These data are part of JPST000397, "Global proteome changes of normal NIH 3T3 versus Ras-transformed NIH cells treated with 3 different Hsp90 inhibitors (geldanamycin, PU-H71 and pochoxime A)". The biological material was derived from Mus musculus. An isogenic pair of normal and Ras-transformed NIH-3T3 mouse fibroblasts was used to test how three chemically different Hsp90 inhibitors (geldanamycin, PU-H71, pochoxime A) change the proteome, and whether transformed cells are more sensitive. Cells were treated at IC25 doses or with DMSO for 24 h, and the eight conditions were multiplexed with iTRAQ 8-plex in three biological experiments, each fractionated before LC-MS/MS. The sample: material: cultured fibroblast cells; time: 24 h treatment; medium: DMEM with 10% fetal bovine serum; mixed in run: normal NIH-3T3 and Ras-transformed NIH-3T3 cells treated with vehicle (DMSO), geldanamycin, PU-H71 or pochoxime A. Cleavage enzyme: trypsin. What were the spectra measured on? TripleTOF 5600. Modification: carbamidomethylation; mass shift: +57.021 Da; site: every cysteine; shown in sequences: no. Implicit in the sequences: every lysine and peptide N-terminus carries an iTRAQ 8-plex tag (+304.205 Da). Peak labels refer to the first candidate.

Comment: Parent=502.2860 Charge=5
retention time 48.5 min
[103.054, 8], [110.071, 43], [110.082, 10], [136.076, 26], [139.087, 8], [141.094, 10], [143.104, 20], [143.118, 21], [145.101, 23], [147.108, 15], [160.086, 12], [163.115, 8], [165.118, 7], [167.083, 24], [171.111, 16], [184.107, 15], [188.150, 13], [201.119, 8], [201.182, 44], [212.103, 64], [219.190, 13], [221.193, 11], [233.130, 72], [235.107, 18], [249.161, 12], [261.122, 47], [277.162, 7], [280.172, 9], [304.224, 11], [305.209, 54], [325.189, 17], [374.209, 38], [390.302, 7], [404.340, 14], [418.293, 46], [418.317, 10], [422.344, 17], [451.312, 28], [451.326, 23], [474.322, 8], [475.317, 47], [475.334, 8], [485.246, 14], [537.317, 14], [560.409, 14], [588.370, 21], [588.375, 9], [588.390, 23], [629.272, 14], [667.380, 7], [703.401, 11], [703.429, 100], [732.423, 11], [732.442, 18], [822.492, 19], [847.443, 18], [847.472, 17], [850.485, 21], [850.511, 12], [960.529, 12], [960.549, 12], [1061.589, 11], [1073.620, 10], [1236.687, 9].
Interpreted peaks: y1 +K 451.312, y2 +H 588.375, y4 +GS 732.423, y5 +D 847.443, y6 +I 960.549, y7 +L 1073.620, y7++ 537.317, y8 +Y 1236.687, y9++ +P 667.380, y14++ 960.529, b1 +L 418.293, b2 +G 475.317, b4 +LD 703.429, b5 +F 850.485, b7 +PN 1061.589, a1 390.302, a3 560.409, internal-LPY 374.209, Imm-H 110.071, Imm-Y 136.076, intact tag 305.209
Match: LGLDFPNLPYLIDGSHK
Posterior probability: 0.99
Close rivals: nothing close
Molecular formula: C103[13C]14H183N27[15N]2O31
Mass error: -4.3 ppm
Bond coverage: 14 of 16
Precursor neutral mass: 2506.394 Da
Residues whose order the peaks leave open: P6-N7, G14-S15